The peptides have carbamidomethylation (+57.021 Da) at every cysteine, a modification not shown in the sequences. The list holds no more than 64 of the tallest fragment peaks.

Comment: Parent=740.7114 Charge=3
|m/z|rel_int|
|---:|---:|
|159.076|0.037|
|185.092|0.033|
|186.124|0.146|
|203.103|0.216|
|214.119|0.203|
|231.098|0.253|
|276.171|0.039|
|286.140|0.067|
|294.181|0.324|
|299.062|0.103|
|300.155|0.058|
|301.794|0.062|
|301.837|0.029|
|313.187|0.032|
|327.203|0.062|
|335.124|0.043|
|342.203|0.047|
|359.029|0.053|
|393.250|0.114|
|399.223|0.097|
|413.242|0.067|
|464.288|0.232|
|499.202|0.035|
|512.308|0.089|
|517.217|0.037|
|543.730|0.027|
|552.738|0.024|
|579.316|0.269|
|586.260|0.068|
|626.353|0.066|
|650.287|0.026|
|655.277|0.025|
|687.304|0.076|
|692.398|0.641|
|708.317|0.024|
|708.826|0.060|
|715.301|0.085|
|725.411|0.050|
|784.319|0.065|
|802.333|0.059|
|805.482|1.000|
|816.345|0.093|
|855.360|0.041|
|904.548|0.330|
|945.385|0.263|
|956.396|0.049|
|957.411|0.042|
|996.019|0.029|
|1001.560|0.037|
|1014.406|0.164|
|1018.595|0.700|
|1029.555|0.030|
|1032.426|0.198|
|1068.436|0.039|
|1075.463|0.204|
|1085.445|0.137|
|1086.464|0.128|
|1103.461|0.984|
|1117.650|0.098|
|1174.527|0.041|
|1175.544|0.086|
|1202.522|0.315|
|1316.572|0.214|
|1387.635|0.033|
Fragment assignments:
- internal SA, 159.08
- internal VN-CO, 186.12
- a2+, 203.10
- internal VN, 214.12
- b2+, 231.10
- y2-H2O+, 276.17
- internal DAV, 286.14
- y2+, 294.18
- internal LDA, 300.16
- internal VNV, 313.19
- internal NVL, 327.20
- internal LLD, 342.20
- y3+, 393.25
- internal LDAV, 399.22
- internal LLDA, 413.24
- y4+, 464.29
- y5+, 579.32
- b12-NH3++, 650.29
- b6+, 687.30
- y6+, 692.40
- b13++, 708.32
- y7+, 805.48
- b7+, 816.35
- y8+, 904.55
- b8+, 945.39
- y9-NH3+, 1001.56
- b9-H2O+, 1014.41
- y9+, 1018.60
- b9+, 1032.43
- a10+, 1075.46
- b10-H2O+, 1085.45
- b10+, 1103.46
- y10+, 1117.65
- a11+, 1174.53
- b11+, 1202.52
- b12+, 1316.57
Leading candidate: TEEGRNEESAVNVLLDAVFK
P(correct): 99%
Other contenders: none in contention
Modified residues: none | Elemental formula: C95H154N26O35 | Calculated mass: 2219.1070 Da | Error: +2.4 ppm | Protein: RmlD-like substrate binding domain-containing protein (SMACR_03246, A0A8S8ZUG2) | Residues: 260-279 | Organism: Sordaria macrospora | Residues whose order the peaks leave open: T1-E2, E3-N6, F19-K20

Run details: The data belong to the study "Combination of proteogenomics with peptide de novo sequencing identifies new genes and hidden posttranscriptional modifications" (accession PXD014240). The biological material was derived from Sordaria macrospora. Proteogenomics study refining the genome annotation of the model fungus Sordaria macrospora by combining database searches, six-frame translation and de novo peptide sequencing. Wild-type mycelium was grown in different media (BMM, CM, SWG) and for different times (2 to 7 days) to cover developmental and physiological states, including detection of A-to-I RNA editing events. Sample details: strain: R19027 (wild type); genotype: wild type; genome: PRJNA391581; material: mycelium; time: 7 days; medium: BMM liquid medium; method: trypsin digestion, pH 8. The protease here was trypsin.